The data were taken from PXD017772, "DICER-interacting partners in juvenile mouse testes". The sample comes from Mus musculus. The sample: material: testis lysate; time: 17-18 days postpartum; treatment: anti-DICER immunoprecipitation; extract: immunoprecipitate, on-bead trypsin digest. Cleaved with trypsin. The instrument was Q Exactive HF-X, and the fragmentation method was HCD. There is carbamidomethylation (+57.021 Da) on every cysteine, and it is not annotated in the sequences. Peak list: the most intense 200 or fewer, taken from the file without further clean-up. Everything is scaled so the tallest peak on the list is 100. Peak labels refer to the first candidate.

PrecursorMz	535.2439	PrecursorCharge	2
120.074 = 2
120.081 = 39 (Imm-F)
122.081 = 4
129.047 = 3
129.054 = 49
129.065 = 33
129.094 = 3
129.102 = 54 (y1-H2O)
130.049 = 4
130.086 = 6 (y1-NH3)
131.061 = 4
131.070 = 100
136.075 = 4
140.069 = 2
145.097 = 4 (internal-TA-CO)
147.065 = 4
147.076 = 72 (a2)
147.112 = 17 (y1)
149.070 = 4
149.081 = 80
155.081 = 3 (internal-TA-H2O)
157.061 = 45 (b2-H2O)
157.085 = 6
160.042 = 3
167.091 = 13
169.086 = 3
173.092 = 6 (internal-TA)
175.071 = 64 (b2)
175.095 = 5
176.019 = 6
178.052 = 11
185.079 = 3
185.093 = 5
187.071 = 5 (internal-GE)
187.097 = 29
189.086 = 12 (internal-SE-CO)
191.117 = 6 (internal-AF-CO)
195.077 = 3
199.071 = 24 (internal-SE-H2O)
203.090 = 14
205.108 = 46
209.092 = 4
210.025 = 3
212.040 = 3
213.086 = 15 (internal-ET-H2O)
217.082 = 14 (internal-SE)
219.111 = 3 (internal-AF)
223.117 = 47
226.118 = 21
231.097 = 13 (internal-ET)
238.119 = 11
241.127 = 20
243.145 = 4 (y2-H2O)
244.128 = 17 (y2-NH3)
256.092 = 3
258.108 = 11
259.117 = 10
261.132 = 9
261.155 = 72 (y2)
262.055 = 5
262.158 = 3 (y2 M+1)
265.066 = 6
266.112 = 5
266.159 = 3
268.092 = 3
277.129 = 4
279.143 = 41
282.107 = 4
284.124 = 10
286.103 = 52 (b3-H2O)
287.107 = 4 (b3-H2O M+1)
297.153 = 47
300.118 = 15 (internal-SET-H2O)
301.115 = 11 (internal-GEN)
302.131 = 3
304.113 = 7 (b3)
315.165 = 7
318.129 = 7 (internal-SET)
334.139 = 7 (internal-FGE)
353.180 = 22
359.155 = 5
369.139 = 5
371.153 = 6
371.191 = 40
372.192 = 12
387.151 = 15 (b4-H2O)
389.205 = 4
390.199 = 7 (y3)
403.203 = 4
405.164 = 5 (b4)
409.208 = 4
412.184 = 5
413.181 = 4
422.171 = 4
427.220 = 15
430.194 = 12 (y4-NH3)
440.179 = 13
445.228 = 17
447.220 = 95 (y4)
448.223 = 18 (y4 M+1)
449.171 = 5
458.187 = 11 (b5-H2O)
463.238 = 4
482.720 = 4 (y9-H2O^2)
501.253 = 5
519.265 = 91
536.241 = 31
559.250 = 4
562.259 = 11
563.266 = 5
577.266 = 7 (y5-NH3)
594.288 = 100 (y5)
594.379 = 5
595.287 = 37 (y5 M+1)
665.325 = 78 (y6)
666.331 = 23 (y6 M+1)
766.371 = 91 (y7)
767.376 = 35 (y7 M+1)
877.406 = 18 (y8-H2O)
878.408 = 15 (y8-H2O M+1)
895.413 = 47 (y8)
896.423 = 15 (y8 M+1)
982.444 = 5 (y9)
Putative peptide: SSETAFGENK
Match confidence: 0.99
Chemical formula: C44H68N12O19
Calculated mass: 1068.4724 Da
Cleavages seen: 9 of 9
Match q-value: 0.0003
Protein match: 5-azacytidine-induced protein 2 (Azi2, Q9QYP6)
Protein's organism: Mus musculus
Neutral mass: 1068.473 Da
Residues the ladder does not order: none